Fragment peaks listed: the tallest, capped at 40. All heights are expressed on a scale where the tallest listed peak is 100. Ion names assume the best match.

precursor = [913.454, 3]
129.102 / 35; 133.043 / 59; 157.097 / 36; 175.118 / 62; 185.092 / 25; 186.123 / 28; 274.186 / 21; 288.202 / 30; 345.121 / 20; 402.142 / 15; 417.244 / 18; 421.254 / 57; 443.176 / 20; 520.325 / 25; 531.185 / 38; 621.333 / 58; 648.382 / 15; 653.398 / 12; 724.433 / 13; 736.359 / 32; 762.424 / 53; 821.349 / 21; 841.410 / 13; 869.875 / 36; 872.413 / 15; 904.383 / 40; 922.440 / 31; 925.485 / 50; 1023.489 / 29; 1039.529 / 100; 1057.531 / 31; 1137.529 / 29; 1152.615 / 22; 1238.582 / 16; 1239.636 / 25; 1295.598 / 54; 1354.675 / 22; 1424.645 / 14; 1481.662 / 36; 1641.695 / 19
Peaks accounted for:
y1	175.12
y2	274.19
y3	421.25
y4	520.33
y5	648.38
y6	762.42
y7	925.49
y8	1039.53
y9	1152.62
y10	1239.64
y11	1354.68
y14++	841.41
b2	186.12
b7	653.40
b8	724.43
b11	1057.53
internal VG-CO	129.10
internal VG	157.10
internal DPTE	443.18
Best candidate: GKPVGTIAAM(+15.99)DPTEDSLNYNQVFVR
Chance of being right: 0.99
Formula: C119H188N32O40S | Matched intensity: 50% | Order not shown by the fragments: G1-K2, P3-I7, A9-D11, P12-E14
Probable second peptide in the scan: SPC(+57.02)GEGTNTWDGFELR, charge 2, m/z 913.40; its peaks: b2 185.09, y2 288.20, b3 345.12, b4 402.14, y3 417.24, b5 531.19, y5 621.33, y6 736.36, y7 922.44, y8 1023.49, y9 1137.53, y10 1238.58, y11 1295.60, y12 1424.65, y13 1481.66, y14 1641.70

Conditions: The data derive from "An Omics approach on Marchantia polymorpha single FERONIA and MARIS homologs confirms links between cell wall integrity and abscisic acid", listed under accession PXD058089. This sample is of Marchantia polymorpha origin. Sample conditions: run type: fraction series; material: thallus with rhizoids; pooled conditions: Tak-1, Tak-2, Mpfer-1, Mpmri-1; extract: strong cation exchange fractionation; fraction: SCX fraction 7. Peptides were produced with trypsin as the protease. MS2 spectra: HCD, acquired on Q Exactive Plus.